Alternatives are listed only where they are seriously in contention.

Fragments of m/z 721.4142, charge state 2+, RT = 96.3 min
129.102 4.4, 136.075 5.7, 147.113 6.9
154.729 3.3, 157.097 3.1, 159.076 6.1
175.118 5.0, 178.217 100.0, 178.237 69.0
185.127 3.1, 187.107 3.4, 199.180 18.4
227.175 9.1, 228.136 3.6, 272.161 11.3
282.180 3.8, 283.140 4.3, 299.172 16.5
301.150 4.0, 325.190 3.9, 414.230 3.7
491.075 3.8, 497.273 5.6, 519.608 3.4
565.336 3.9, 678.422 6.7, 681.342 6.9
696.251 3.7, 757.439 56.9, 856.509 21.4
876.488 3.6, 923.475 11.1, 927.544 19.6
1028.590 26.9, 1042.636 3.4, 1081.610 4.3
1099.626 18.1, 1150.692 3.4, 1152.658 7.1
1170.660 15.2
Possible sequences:
- SAIAATAVPALVMAR [firm]
Mods: none
Precursor mass error: +1.1 ppm
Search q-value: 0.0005
Cleavage: one end was not made by the enzyme
Residues the ladder does not order: S1-A2, P9-A14
Matched peaks: 159.076 b2, 175.118 y1, 272.161 b3, 282.180 internal PAL, 325.190 b4-H2O, 414.230 b5, 497.273 b6-H2O, 757.439 y7, 856.509 y8, 927.544 y9, 1028.590 y10, 1081.610 y11-H2O, 1099.626 y11, 1152.658 y12-H2O, 1170.660 y12

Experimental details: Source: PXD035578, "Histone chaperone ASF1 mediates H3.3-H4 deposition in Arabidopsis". Source organism: Arabidopsis thaliana. Recorded for this sample: strain: Col-0; method: IP-MS, 140 min gradient, Orbitrap. The protease here was trypsin. Fragmented by HCD.